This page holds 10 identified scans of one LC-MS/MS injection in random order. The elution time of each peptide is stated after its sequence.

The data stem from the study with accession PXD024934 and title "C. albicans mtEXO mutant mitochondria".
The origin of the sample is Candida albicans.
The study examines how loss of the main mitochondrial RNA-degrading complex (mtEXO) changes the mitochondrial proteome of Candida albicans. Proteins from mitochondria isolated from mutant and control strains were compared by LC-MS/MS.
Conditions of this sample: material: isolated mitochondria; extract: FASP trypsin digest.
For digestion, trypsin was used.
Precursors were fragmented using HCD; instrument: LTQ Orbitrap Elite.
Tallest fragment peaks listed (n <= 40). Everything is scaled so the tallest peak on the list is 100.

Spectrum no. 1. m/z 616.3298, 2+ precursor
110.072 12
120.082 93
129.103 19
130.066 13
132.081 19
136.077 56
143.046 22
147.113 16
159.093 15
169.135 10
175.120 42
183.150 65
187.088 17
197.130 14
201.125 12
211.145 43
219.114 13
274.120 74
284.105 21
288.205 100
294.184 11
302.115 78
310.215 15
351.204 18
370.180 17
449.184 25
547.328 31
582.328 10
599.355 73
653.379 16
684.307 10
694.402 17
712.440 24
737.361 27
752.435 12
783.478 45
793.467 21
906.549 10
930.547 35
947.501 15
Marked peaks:
mz,ion
175.120,y1
288.205,y2
599.355,y5
712.440,y6
783.478,y7
930.547,y8
302.115,b2
449.184,b3
582.328,y5-17
284.105,b2-18
274.120,a2
169.135,int. PV-28
183.150,int. LP-28
197.130,int. PV
211.145,int. LP
219.114,int. FA
310.215,int. LPV
120.082,F immonium
159.093,W immonium
Rank 1: DWFALPVDIR - 99%
RT (min): 146.8

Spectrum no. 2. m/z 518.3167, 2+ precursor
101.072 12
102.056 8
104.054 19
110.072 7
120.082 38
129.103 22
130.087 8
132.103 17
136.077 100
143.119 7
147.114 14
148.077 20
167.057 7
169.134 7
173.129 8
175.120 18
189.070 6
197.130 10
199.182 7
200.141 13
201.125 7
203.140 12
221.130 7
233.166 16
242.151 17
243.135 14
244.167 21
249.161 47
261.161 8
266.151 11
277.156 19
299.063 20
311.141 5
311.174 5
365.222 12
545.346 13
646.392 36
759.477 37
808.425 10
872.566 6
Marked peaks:
mz,ion
175.120,y1
545.346,y5
646.392,y6
759.477,y7
872.566,y8
277.156,b2
249.161,a2
173.129,int. SL-28
201.125,int. SL
136.077,Y immonium
Rank 1: YLITGSLLR - 99%
RT (min): 95.7

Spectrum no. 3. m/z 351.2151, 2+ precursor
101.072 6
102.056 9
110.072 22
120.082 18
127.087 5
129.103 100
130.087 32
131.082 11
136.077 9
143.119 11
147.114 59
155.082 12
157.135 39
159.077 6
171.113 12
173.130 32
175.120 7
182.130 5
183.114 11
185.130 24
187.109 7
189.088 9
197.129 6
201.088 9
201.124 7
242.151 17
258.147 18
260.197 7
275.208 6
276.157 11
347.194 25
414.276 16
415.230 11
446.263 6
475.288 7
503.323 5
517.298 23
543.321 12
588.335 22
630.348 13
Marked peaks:
mz,ion
147.114,y1
276.157,y2
347.194,y3
446.263,y4
517.298,y5
588.335,y6
185.130,b2
129.103,y1-18
130.087,y1-17
258.147,y2-18
157.135,a2
242.151,int. AAV
102.056,E immonium
Rank 1: LAAVAEK - 99%
RT (min): 23.3

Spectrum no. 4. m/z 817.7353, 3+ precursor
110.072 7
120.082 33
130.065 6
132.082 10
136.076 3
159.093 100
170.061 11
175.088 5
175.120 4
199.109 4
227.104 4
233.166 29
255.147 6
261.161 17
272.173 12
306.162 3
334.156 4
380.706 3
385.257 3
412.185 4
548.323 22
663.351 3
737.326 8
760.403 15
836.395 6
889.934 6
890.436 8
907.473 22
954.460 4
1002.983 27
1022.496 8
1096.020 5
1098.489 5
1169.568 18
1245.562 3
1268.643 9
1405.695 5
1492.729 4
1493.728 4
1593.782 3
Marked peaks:
mz,ion
175.120,y1
272.173,y2
385.257,y3
548.323,y4
663.351,y5
760.403,y6
380.706,y6^2+
907.473,y7
1022.496,y8
1169.568,y9
1268.643,y10
1405.695,y11
1492.729,y12
1593.782,y13
889.934,y15^2+
954.460,y16^2+
1002.983,y17^2+
1096.020,y18^2+
261.161,b2
255.147,y2-17
233.166,a2
199.109,int. PE-28
227.104,int. PE
306.162,int. FW-28
334.156,int. FW
412.185,int. PEGQ
110.072,H immonium
120.082,F immonium
136.076,Y immonium
159.093,W immonium
890.436,y15^2+ isotope
1493.728,y12 isotope
Rank 1: IFWPEGQTSHVFDFPDYIPR - 99%
RT (min): 148.3

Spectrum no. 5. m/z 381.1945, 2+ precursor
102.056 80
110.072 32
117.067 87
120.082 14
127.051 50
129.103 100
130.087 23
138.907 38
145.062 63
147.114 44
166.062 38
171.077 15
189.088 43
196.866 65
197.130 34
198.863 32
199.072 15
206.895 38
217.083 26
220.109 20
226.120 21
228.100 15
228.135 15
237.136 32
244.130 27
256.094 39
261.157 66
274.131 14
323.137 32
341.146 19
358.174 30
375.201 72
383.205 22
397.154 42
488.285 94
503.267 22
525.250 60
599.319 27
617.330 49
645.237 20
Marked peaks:
mz,ion
147.114,y1
261.157,y2
375.201,y3
488.285,y4
617.330,y5
145.062,b2
129.103,y1-18
130.087,y1-17
244.130,y2-17
358.174,y3-17
599.319,y5-18
127.051,b2-18
256.094,b3-18
117.067,a2
189.088,int. SE-28
199.072,int. SE-18
217.083,int. SE
228.135,int. LN
102.056,E immonium
Rank 1: GSELNNK - 99%
RT (min): 16.7

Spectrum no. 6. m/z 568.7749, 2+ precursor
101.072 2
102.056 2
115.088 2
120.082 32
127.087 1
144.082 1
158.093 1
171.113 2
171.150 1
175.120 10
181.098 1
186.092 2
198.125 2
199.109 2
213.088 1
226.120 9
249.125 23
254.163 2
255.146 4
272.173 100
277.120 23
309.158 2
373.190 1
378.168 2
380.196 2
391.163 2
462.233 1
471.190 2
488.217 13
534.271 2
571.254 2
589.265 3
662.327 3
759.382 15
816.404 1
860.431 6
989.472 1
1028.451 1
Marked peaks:
mz,ion
175.120,y1
272.173,y2
534.271,y4
662.327,y5
759.382,y6
380.196,y6^2+
860.431,y7
989.472,y8
277.120,b2
378.168,b3
158.093,y1-17
254.163,y2-18
255.146,y2-17
249.125,a2
171.113,int. TP-28
181.098,int. TP-18
198.125,int. PQ-28
199.109,int. TP
213.088,int. DP
226.120,int. PQ
373.190,int. PQF
391.163,int. QFD
488.217,int. PQFD
101.072,Q immonium
102.056,E immonium
120.082,F immonium
Rank 1: FETPQFDPR - 99%
RT (min): 72.9

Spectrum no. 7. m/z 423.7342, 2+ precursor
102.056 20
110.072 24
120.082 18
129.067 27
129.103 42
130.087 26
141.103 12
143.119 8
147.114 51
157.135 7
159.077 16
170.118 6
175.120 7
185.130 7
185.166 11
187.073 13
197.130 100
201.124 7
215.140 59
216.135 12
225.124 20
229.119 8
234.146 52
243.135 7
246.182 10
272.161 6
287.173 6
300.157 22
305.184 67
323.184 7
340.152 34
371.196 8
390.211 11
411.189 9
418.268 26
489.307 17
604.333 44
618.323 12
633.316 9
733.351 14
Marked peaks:
mz,ion
147.114,y1
234.146,y2
305.184,y3
418.268,y4
489.307,y5
604.333,y6
243.135,b2
129.103,y1-18
130.087,y1-17
216.135,y2-18
287.173,y3-18
201.124,y4-17^2+
225.124,b2-18
340.152,b3-18
411.189,b4-18
102.056,a1
215.140,a2
157.135,int. AI-28
159.077,int. AS
185.130,int. AI
187.073,int. DA
229.119,int. ID
272.161,int. IAS
300.157,int. IDA
371.196,int. DAIA
Rank 1: EIDAIASK - 99%
RT (min): 32.8

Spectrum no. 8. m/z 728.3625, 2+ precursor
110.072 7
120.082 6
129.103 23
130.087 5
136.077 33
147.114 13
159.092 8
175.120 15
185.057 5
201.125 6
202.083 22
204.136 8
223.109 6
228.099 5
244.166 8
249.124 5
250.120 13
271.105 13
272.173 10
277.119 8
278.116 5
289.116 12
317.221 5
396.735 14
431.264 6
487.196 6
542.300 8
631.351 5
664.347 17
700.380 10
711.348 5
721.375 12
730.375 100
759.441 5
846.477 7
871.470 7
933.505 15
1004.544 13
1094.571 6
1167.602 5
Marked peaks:
mz,ion
147.114,y1
204.136,y2
317.221,y3
431.264,y4
759.441,y7
846.477,y8
933.505,y9
1004.544,y10
1167.602,y11
202.083,b2
289.116,b3
129.103,y1-18
130.087,y1-17
542.300,y5-17
185.057,b2-17
271.105,b3-18
136.077,Y immonium
Rank 1: SNSYASSSIQNLGK - 99%
RT (min): 55.6

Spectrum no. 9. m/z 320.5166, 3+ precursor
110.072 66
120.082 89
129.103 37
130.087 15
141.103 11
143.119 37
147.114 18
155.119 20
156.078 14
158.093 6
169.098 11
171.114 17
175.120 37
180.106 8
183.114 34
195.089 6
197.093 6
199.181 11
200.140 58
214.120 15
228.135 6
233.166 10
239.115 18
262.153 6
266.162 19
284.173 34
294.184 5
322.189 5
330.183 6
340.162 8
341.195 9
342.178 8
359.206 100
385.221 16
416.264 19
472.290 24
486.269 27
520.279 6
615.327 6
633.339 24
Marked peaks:
mz,ion
147.114,y1
284.173,y2
385.221,y3
486.269,y4
633.339,y5
214.120,b2
129.103,y1-18
130.087,y1-17
266.162,y2-18
615.327,y5-18
197.093,b2-17
340.162,int. TTH
110.072,H immonium
120.082,F immonium
Rank 1: VNLFTTHK - 99%
RT (min): 41.2

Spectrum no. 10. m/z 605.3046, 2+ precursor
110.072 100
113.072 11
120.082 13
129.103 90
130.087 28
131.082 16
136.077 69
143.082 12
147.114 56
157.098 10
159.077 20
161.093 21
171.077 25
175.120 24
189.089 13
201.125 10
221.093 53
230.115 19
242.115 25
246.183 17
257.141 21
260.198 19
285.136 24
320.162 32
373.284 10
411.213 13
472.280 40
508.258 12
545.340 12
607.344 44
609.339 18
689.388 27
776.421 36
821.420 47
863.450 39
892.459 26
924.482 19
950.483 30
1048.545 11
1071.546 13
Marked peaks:
mz,ion
147.114,y1
260.198,y2
373.284,y3
689.388,y7
776.421,y8
863.450,y9
950.483,y10
159.077,b2
129.103,y1-18
130.087,y1-17
242.115,b3-18
131.082,a2
Rank 1: ASTSSSGSGDLLK - 99%
RT (min): 34.4